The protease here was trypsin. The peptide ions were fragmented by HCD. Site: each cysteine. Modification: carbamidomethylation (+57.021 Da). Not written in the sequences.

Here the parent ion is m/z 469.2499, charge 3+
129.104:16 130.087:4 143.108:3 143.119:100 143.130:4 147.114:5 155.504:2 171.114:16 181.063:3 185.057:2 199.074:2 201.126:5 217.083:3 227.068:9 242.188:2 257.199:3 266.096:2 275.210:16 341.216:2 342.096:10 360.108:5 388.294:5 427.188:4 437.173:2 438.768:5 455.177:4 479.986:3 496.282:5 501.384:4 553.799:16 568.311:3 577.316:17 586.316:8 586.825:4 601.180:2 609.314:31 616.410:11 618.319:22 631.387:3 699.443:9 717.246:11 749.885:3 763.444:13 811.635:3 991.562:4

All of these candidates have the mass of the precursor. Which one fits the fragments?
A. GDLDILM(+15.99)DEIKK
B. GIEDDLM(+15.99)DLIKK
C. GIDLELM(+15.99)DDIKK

B; GIEDDLM(+15.99)DLIKK.

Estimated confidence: 0.99
Assignments: 129.10 -> y1-18 | 130.09 -> y1-17 | 143.12 -> a2 | 147.11 -> y1 | 171.11 -> b2 | 242.19 -> internal-IK | 257.20 -> y2-18 | 275.21 -> y2 | 342.10 -> internal-EDD-18 | 360.11 -> internal-EDD | 388.29 -> y3 | 438.77 -> y7(2+) | 496.28 -> y8(2+) | 501.38 -> y4 | 553.80 -> y9(2+) | 586.32 -> y10-64(2+) | 609.31 -> y10-18(2+) | 616.41 -> y5 | 618.32 -> y10(2+) | 699.44 -> y6-64 | 763.44 -> y6 | 991.56 -> y8